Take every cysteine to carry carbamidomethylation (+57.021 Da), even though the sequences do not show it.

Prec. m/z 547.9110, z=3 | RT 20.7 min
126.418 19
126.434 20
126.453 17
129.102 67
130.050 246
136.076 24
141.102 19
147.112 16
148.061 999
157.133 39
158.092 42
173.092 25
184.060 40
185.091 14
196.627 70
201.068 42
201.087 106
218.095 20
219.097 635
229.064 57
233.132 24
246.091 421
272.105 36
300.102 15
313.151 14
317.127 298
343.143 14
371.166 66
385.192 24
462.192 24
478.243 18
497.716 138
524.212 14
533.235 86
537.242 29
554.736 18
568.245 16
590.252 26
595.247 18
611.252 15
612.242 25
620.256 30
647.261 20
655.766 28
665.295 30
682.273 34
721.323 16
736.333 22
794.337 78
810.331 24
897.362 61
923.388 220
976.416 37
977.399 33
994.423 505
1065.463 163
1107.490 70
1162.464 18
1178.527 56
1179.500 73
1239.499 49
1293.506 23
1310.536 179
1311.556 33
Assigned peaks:
| m/z | ion |
|---|---|
| 148.061 | y1 |
| 219.097 | y2 |
| 246.091 | b2 |
| 317.127 | b3 |
| 1239.499 | b11 |
| 620.256 | b11++ |
| 1310.536 | b12 |
| 655.766 | b12++ |
| 130.050 | y1-H2O |
| 201.087 | y2-H2O |
| 229.064 | b2-NH3 |
| 300.102 | b3-NH3 |
| 611.252 | b6-H2O |
| 612.242 | b6-NH3 |
| 1293.506 | b12-NH3 |
| 647.261 | b12-NH3++ |
| 218.095 | a2 |
| 185.091 | int PS |
| 313.151 | int PSQ |
| 524.212 | int HQEE |
| 537.242 | int PSQSH |
| 665.295 | int PSQSHQ |
Candidate peptides: {"MNAPSQSHQEEAIAE": "strong, 90%"}
Molecular formula: C66H104N20O27S; Monoisotopic mass: 1640.7100 Da; Error: +0.7 ppm; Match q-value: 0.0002; Species: Sordaria macrospora; Precursor neutral mass: 1640.711 Da

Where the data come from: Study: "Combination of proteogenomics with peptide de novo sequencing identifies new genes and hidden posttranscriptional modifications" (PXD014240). The sample was sourced from Sordaria macrospora. Experimental condition: strain: R19027 (wild type); genotype: wild type; genome: PRJNA391581; material: mycelium; time: 7 days; medium: BMM liquid medium; method: trypsin digestion, pH 8. Proteins were subjected to digestion with trypsin.